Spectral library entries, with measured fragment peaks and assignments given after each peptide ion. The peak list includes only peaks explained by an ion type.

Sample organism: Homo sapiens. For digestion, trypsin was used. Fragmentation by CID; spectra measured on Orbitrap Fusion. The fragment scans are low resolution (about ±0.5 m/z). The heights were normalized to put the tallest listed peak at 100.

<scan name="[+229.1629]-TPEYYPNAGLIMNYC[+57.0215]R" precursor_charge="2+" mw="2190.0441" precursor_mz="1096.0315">
<mz>331.37 557.25 595.23 612.20 692.44 720.36 726.16 743.29 855.26 865.31 883.38 1026.33 1086.79 1165.37 1222.36 1291.40 1292.45 1308.46 1309.49 1335.59 1448.71 1471.76 1472.62 1579.88 1634.86 1635.92 1763.87 1860.42 1861.46</mz>
<height>8 14 4 5 5 25 4 11 15 4 44 17 13 8 9 12 4 100 22 9 14 30 6 6 30 6 5 100 24</height>
<ann>"b1" "b3" "y4-NH3" "y4" "a4" "b4" "y5-NH3" "y5" "a5" "b5-H2O" "b5" "y8" "prec-H2O^2" "b8" "b9" "y11-NH3" "y11-NH3 M+1" "y11" "y11 M+1" "b10" "b11" "y12" "y12 M+1" "b12" "y13" "y13 M+1" "y14" "y15" "y15 M+1"</ann>
</scan>
Conf.: 99%

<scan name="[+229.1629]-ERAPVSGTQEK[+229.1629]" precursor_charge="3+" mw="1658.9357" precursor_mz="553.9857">
<mz>376.27 538.03 548.10 633.41 651.65</mz>
<height>45 100 81 22 21</height>
<ann>"y1" "y8^2" "prec-H2O^3" "y3" "y10^2"</ann>
</scan>
Conf.: 99%